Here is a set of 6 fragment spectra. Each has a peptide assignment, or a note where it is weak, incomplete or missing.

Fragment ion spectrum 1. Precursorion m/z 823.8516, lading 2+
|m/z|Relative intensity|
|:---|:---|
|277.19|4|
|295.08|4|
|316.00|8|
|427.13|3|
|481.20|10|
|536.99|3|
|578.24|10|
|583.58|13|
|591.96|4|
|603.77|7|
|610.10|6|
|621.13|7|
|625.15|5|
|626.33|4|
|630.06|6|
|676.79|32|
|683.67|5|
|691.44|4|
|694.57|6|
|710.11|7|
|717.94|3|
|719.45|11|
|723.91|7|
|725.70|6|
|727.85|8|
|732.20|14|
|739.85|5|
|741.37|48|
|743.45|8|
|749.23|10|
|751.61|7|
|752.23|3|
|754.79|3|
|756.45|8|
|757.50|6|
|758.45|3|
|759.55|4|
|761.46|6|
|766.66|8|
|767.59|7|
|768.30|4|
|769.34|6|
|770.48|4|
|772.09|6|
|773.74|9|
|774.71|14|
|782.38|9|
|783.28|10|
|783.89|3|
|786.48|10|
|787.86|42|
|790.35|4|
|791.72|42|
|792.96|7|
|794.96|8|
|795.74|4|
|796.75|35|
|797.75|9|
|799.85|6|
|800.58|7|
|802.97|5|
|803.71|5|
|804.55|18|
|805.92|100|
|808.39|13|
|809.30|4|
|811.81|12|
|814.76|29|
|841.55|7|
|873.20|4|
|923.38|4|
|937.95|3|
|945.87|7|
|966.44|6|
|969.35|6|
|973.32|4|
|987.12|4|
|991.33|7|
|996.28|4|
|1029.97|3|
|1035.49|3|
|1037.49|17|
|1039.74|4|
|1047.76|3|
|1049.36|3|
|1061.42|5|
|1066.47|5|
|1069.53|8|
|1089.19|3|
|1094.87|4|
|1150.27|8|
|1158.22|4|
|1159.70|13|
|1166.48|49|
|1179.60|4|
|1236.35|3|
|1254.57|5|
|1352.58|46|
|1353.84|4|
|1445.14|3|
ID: (+229.16)-YGQGGNC(+57.02)AEGEEF, 0.98
Interpreted peaks: 277.19 y2-H2O+, 295.08 y2+, 481.20 y4+, 578.24 b3+, 814.76 p-H2O++, 966.44 b7+, 1037.49 b8+, 1166.48 b9+, 1236.35 y12-H2O+, 1352.58 b11+

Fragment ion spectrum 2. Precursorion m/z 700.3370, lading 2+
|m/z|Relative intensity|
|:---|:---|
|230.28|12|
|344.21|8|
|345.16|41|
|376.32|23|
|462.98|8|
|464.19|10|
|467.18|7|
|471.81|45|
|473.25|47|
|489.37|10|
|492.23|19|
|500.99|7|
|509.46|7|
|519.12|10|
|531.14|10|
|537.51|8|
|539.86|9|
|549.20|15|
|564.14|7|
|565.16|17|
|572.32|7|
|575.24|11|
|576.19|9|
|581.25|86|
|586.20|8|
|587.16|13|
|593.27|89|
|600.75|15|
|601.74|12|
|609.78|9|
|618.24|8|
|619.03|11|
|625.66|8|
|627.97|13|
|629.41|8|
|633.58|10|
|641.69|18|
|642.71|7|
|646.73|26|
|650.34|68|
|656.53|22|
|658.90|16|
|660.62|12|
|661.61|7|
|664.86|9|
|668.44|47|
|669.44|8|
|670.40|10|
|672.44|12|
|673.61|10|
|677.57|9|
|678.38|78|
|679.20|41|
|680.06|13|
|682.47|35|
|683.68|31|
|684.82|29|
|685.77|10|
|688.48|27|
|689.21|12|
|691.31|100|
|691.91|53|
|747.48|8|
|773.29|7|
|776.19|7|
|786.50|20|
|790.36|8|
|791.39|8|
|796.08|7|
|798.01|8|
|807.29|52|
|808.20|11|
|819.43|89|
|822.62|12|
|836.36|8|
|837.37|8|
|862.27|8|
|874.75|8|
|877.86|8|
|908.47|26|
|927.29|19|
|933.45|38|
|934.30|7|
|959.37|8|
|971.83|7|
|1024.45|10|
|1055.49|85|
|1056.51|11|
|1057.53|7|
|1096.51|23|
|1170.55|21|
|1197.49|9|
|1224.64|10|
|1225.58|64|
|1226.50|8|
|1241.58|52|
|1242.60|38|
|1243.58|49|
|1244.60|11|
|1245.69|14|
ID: (+229.16)-DFTPENYER, 0.99
Interpreted peaks: 345.16 b1+, 464.19 a2+, 467.18 y3+, 492.23 b2+, 575.24 b3-H2O+, 581.25 y4+, 593.27 b3+, 672.44 b4-H2O+, 691.31 p-H2O++, 790.36 y6-NH3+, 807.29 y6+, 808.20 y6+ M+1, 819.43 b5+, 908.47 y7+, 933.45 b6+, 934.30 b6+ M+1, 1055.49 y8+, 1056.51 y8+ M+1, 1096.51 b7+, 1225.58 b8+, 1226.50 b8+ M+1

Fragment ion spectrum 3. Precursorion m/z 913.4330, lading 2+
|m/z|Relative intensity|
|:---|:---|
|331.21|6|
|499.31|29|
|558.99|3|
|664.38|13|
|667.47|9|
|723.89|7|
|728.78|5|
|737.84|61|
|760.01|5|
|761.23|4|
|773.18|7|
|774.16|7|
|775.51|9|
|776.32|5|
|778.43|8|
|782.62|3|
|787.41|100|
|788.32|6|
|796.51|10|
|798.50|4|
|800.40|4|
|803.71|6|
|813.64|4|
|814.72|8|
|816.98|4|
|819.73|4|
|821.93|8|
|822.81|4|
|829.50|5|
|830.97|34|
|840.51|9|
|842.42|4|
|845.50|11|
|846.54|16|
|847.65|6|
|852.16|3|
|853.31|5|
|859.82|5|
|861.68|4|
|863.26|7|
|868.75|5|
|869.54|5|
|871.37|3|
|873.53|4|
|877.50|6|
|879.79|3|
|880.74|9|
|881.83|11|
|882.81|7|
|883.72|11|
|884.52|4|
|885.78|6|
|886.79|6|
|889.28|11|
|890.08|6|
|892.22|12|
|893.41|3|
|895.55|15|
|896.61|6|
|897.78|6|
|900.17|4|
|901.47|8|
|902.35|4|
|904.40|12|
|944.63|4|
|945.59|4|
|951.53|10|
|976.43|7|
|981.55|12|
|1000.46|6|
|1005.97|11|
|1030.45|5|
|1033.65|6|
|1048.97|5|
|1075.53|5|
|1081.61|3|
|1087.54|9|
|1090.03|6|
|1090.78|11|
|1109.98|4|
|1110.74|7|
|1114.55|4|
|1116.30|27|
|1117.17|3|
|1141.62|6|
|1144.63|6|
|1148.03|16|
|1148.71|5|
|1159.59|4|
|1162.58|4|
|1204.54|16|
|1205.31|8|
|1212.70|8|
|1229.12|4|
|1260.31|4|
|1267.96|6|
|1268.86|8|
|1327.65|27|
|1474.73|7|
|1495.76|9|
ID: (+229.16)-TPAPAEGQC(+57.02)ADFVSF, 0.90
Interpreted peaks: 331.21 b1+, 499.31 y4+ or b3+, 667.47 b5+, 778.43 b6-H2O+, 796.51 b6+, 845.50 y7+, 904.40 p-H2O++, 981.55 b8+, 1030.45 y9+, 1141.62 b9+, 1159.59 y10+, 1327.65 y12+ or b11+, 1474.73 b12+, 1495.76 y14+

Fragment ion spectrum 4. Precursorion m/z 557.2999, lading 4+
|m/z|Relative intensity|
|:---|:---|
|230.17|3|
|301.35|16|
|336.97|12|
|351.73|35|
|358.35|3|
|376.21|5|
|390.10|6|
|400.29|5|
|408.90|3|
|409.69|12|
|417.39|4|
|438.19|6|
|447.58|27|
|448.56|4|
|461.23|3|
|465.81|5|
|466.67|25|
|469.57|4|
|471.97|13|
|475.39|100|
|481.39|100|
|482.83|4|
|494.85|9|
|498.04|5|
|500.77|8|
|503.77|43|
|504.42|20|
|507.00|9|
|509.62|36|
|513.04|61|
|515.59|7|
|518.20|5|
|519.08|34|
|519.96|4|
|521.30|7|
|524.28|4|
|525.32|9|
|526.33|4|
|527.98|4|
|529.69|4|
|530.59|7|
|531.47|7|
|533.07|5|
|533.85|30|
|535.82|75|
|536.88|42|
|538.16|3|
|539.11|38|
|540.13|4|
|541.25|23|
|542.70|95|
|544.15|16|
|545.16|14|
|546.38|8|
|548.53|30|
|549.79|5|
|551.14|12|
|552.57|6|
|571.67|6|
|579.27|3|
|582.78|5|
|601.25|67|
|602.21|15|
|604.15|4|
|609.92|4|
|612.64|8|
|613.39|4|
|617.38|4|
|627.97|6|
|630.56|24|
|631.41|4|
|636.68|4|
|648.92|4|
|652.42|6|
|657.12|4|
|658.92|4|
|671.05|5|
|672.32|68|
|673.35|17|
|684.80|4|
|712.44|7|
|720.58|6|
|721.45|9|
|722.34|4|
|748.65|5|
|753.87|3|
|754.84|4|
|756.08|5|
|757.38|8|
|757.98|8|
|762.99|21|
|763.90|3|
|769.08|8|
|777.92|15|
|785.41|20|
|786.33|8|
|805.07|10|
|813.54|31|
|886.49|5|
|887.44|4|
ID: (+229.16)-K(+229.16)N(+0.98)NIHC(+57.02)NTIAPNAGSR, 0.85; alternatively (+229.16)-K(+229.16)NN(+0.98)IHC(+57.02)NTIAPNAGSR, 0.10
Interpreted peaks (first sequence): 301.35 y6++, 351.73 b2++, 390.10 y4+, 481.39 b8+++, 500.77 y10++, 519.08 b9+++, 533.85 b5++, 542.70 b10+++, 601.25 y6+, 602.21 y6+ M+1, 672.32 y7+, 673.35 y7+ M+1, 721.45 b8++, 762.99 y14++, 769.08 b9-H2O++, 777.92 b9++, 785.41 y8+, 786.33 y8+ M+1, 813.54 b10++, 886.49 y9+

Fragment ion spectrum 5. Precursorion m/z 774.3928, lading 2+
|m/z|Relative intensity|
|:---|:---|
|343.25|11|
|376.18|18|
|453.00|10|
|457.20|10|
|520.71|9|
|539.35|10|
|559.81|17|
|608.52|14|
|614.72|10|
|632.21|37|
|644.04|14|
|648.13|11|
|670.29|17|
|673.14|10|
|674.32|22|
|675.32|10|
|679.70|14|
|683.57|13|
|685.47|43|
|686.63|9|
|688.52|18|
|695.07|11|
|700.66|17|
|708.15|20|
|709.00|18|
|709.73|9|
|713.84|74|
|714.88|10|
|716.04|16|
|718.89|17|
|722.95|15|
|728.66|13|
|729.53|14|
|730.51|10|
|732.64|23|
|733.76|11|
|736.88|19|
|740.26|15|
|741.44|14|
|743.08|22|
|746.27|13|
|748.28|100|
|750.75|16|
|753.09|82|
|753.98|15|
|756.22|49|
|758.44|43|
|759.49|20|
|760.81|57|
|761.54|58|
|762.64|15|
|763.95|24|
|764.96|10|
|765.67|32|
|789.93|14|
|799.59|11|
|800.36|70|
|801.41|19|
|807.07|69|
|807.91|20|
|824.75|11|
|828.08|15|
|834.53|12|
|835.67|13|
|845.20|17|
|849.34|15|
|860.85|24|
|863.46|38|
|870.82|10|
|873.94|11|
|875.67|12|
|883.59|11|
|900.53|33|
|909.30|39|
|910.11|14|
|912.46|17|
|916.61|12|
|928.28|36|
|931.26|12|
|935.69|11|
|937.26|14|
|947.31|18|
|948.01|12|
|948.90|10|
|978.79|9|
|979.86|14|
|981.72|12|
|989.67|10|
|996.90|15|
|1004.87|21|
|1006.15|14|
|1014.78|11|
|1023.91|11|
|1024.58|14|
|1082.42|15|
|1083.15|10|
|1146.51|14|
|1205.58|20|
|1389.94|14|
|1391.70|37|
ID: (+229.16)-LNIDDC(+57.02)WIGGR, 0.60
Interpreted peaks: 343.25 b1+, 457.20 b2+, 685.47 b4+, 686.63 b4+ M+1, 748.28 y6+, 765.67 p-H2O++, 800.36 b5+, 801.41 b5+ M+1, 863.46 y7+, 1146.51 b7+, 1205.58 y10+

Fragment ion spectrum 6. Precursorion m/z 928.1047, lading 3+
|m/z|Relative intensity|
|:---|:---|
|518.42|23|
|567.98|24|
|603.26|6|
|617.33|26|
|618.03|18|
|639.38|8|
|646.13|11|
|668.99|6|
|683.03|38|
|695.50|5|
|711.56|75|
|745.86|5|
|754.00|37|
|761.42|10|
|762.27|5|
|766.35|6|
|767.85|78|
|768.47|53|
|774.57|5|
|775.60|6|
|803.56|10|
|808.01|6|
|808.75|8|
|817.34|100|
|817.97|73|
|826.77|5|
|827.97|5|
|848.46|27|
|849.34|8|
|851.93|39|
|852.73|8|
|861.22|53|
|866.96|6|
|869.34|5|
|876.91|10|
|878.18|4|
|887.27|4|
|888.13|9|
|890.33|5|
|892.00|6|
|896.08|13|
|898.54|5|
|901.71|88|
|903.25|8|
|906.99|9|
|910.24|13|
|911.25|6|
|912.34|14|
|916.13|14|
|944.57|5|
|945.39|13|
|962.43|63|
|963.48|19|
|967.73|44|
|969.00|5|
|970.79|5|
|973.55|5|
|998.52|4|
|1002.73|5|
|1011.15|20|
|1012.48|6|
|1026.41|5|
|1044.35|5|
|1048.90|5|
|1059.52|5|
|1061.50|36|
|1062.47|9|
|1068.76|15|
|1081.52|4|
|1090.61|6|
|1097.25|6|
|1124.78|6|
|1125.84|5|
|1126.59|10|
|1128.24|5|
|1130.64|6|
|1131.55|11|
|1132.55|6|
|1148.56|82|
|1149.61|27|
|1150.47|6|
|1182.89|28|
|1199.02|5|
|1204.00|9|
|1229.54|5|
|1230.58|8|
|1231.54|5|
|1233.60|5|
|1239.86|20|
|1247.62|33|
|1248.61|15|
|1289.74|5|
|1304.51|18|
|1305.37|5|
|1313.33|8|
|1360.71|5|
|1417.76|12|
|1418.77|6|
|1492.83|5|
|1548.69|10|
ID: (+229.16)-YMN(+0.98)GHSDVVMGLVSVNSDDLNER via the M+1 peak, 0.90
Interpreted peaks: 518.42 b7++, 567.98 b8++, 617.33 b9++, 639.38 b3+, 683.03 b10++, 711.56 b11++, 761.42 y6+, 762.27 y6+ M+1, 767.85 b12++, 817.34 b13++, 848.46 y7+, 849.34 y7+ M+1, 851.93 b14-H2O++, 861.22 b14++, 901.71 b15-H2O++, 945.39 y8-NH3+, 962.43 y8+, 963.48 y8+ M+1, 967.73 b16++, 1011.15 b17++, 1061.50 y9+, 1062.47 y9+ M+1, 1068.76 b18++, 1131.55 y10-NH3+, 1132.55 y10-NH3+ M+1, 1148.56 y10+, 1149.61 y10+ M+1, 1182.89 b20++, 1233.60 b9+, 1239.86 b21++, 1247.62 y11+, 1248.61 y11+ M+1, 1304.51 b22++, 1360.71 y12+, 1417.76 y13+, 1418.77 y13+ M+1, 1548.69 y14+

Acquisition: Biological source: Rattus norvegicus. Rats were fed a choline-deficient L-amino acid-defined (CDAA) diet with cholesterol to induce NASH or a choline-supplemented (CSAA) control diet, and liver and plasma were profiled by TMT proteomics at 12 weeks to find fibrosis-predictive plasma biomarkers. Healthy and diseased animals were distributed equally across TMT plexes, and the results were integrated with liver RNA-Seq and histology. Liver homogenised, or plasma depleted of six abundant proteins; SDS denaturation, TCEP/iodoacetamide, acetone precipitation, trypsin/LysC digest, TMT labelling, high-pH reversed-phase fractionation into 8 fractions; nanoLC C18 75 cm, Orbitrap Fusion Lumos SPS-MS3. Conditions of this sample: strain: Han Wistar (RjHan:WI); time: 12 weeks on diet; diet: CDAA and CSAA animals mixed in one TMT plex. Protein digestion was performed with trypsin. These are CID spectra acquired on Orbitrap Fusion Lumos. Fragment tolerance: 0.5 m/z.